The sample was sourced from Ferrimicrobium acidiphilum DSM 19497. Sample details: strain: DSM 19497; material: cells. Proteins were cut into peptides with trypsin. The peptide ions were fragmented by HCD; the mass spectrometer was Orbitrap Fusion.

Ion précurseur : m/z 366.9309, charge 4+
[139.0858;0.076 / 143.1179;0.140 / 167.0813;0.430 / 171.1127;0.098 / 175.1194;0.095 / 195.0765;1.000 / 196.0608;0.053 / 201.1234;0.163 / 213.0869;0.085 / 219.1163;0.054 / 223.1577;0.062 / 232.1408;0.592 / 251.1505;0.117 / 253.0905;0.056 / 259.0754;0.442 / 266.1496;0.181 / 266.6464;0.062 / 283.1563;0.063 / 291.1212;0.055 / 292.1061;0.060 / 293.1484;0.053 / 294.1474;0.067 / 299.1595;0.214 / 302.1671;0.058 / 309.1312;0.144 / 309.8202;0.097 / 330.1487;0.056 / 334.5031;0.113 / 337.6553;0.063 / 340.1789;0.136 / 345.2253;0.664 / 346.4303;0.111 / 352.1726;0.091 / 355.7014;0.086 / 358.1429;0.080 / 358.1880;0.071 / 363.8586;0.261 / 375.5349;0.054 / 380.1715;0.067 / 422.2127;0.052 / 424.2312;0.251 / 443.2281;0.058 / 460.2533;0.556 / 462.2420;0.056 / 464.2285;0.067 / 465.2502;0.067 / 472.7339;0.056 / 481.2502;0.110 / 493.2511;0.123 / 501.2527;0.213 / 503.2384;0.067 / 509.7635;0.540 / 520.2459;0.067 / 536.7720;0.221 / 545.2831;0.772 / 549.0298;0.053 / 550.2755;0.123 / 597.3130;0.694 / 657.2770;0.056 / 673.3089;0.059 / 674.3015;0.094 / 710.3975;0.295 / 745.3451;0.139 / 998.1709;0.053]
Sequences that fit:
  EM(ox)VAGNHLHDIGR - 0.99
Calculated monoisotopic mass: 1463.6939 Da
Share of listed intensity explained: 64%
Bond coverage: 10 of 12
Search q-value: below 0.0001
Measured neutral mass: 1463.694 Da
Peak assignments: 143.12 is internal VA-CO; 171.11 is internal VA; 175.12 is y1; 213.09 is b2-CH4SO; 223.16 is internal HL-CO; 232.14 is y2; 251.15 is internal HL; 259.08 is b2-H2O; 283.16 is y7^3; 299.16 is y5^2; 309.13 is internal GNH; 340.18 is y9^3; 345.23 is y3; 355.70 is y6^2; 358.14 is b3-H2O; 363.86 is y10^3; 380.17 is internal AGNH; 422.21 is internal GNHL; 424.23 is y7^2; 443.23 is y4-NH3; 460.25 is y4; 481.25 is y8^2; 501.25 is y9-NH3^2; 503.24 is b9^2; 509.76 is y9^2; 536.77 is y10-NH3^2; 545.28 is y10^2; 597.31 is y5; 710.40 is y6